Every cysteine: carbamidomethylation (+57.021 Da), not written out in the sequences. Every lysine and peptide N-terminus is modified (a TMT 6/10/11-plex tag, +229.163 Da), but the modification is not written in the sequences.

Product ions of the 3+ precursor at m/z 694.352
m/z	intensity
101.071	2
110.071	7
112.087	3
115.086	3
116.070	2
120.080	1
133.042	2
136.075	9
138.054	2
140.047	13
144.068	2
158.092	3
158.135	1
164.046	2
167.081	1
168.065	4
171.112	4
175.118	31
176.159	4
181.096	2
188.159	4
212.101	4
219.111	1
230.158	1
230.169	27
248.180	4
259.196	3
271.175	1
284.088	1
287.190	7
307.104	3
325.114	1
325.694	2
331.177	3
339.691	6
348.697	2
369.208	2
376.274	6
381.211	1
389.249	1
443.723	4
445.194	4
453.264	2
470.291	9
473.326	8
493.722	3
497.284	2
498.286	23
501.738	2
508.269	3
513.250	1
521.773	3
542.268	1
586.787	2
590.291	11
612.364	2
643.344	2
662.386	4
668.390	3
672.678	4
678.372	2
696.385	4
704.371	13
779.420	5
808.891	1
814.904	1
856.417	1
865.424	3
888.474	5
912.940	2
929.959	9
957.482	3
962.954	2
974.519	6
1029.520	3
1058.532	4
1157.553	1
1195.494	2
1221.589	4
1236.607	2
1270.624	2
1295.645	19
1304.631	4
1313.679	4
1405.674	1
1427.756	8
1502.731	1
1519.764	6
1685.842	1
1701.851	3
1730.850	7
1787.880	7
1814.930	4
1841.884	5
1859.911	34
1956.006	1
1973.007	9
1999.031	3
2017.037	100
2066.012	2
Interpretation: GPNPTM(+15.99)YTNRPW(+31.99)TIR, probability 90%
Monoisotopic mass: 2080.0363 Da | Bonds covered: 7 of 14 | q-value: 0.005 | From protein: methylmalonyl-CoA mutase (NEMVEDRAFT_v1g238314, A7RHJ6) | Protein positions: 89-103 | Taxon: Nematostella vectensis | Precursor neutral mass: 2080.034 Da
Peak assignments: 112.087 = imm. R-NH3, 136.075 = imm. Y, 158.092 = y_1-NH3, 175.118 = y_1, 230.169 = intact tag, 259.196 = a_1, 271.175 = y_2-NH3, 287.190 = b_1, 389.249 = y_3, 470.291 = a_3, 498.286 = b_3, 590.291 = y_4-NH3, 668.390 = a_5, 678.372 = b_5-H2O, 696.385 = b_5, 704.371 = y_5, 779.420 = b_6-CH4SO, 957.482 = y_7-NH3, 974.519 = y_7, 1058.532 = y_8-NH3, 1313.679 = b_10-CH4SO, 1519.764 = y_12-CH4SO, 1730.850 = y_14-CH4SO

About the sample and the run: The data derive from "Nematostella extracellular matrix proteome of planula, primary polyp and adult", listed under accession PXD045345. Species: Nematostella vectensis. Recorded for this sample: material: decellularized mesoglea (extracellular matrix). Proteins were cut into peptides with trypsin. Data acquired on Q Exactive.